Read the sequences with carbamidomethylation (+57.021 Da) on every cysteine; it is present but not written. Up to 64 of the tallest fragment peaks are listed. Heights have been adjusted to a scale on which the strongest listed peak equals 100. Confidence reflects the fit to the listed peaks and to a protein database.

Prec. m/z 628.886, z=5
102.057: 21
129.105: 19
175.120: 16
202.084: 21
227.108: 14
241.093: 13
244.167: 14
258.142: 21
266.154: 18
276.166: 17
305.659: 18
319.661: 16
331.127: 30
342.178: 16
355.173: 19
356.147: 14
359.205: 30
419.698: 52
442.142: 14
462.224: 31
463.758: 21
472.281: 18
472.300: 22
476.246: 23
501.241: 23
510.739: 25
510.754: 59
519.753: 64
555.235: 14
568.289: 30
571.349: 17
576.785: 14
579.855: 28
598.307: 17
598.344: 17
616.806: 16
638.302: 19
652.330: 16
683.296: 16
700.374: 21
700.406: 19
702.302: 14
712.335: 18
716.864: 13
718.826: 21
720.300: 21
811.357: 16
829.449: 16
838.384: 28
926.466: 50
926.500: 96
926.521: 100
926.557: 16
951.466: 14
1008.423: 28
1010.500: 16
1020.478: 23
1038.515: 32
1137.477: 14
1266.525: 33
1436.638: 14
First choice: REQSHAEISPPAESGQAVEECKEEGEEK
Reliability: very high
Other candidates: none found
Modifications: only the fixed ones
Molecular formula: C127H202N38O53S
Calculated mass: 3139.4000 Da
Matched intensity: 40%
Protein: A-kinase anchor protein 12 (AKAP12, Q02952)
Position in protein: 245-272
Taxon: Homo sapiens
Precursor neutral mass: 3139.394 Da
Residues the ladder does not order: R1-S4, E13-S14, G15-Q16, C21-K22, G25-K28
Peaks accounted for: 462.224 is y4; 720.300 is y6; 1008.423 is y8; 1137.477 is y9; 1266.525 is y10; 683.296 is y11^2+; 1436.638 is y12; 718.826 is y12^2+; 811.357 is y14^2+; 501.241 is b4; 638.302 is b5; 355.173 is b6^2+; 838.384 is b7; 419.698 is b7^2+; 951.466 is b8; 1038.515 is b9; 519.753 is b9^2+; 568.289 is b10^2+; 616.806 is b11^2+; 652.330 is b12^2+; 258.142 is y2-18; 702.302 is y6-18; 1020.478 is b9-18; 510.739 is b9-18^2+; 1010.500 is a9

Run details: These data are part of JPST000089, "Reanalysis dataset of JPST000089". Origin (species): Homo sapiens. The protease here was trypsin. The experiment used TripleTOF 5600 as its mass spectrometer.